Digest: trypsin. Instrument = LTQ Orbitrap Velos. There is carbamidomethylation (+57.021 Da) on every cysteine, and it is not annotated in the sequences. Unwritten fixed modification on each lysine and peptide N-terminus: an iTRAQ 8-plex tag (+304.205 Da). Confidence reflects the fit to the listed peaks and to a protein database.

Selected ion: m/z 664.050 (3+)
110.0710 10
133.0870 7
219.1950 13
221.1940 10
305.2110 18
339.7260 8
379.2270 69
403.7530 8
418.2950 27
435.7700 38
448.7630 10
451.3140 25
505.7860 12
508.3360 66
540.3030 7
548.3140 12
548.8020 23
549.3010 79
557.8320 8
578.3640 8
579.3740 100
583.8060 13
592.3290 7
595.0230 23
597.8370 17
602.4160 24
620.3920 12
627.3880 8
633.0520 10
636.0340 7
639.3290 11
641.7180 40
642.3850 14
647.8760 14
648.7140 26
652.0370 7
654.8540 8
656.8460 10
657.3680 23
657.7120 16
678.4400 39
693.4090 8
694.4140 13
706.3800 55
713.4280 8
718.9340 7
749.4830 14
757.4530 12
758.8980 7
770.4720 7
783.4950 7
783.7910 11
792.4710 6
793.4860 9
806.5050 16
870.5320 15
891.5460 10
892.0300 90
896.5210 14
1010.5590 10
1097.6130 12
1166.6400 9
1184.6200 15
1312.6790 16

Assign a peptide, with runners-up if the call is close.
1. IALFM(ox)NSSQVAGK: confident

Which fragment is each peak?
mz,ion
451.3140,y(1)
508.3360,y(2)
579.3740,y(3)
678.4400,y(4)
339.7260,y(4)^2
806.5050,y(5)
403.7530,y(5)^2
418.2950,b(1)
602.4160,b(3)
749.4830,b(4)
896.5210,b(5)
1010.5590,b(6)
1184.6200,b(8)
1312.6790,b(9)
305.2110,whole tag

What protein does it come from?
Uncharacterized protein (PTTT1_LOCUS52954, A0A8J9TG67), residues 58 to 70.

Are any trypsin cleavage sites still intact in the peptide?
No missed sites.

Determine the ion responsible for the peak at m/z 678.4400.
The peak at m/z 678.4400 is the ion y(4), which here means the last 4 residues (VAGK), charge 1+.